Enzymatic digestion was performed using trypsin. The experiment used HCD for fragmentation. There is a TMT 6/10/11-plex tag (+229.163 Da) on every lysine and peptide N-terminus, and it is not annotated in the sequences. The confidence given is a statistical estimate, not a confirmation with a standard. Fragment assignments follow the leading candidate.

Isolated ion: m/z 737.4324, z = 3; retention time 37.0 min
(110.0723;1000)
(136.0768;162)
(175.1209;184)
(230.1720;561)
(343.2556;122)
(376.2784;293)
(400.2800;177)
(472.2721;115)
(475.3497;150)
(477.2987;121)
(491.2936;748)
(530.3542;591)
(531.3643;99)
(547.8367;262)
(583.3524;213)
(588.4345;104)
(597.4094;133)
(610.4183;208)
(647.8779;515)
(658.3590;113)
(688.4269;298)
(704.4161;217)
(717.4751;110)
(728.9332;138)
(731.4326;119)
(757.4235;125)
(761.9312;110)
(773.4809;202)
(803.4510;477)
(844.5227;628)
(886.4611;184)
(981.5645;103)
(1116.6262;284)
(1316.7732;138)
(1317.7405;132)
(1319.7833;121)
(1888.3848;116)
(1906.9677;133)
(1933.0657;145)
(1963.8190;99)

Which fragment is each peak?
immonium H 110.0723, b(7)++ 491.2936, b(6) 844.5227, y(3) 530.3542, intact tag 230.1720, b(10)++ 647.8779, y(6) 803.4510, y(5) 688.4269, y(1) 376.2784, y(9) 1116.6262, b(8)++ 547.8367, b(11)++ 704.4161, b(9)++ 583.3524, b(4) 610.4183, b(5) 773.4809, b(2) 400.2800, immonium Y 136.0768, precursor-H2O+++ 731.4326, b(12)++ 761.9312

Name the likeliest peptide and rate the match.
GLPLYAHIAELN[Deamidated]GTPGK
Confidence: confident, 99%

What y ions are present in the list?
y1, y3, y5, y6 and y9.

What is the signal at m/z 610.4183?
Peak at m/z 610.4183, assigned b(4): the first 4 residues (GLPL), charge 1+.

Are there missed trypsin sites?
None.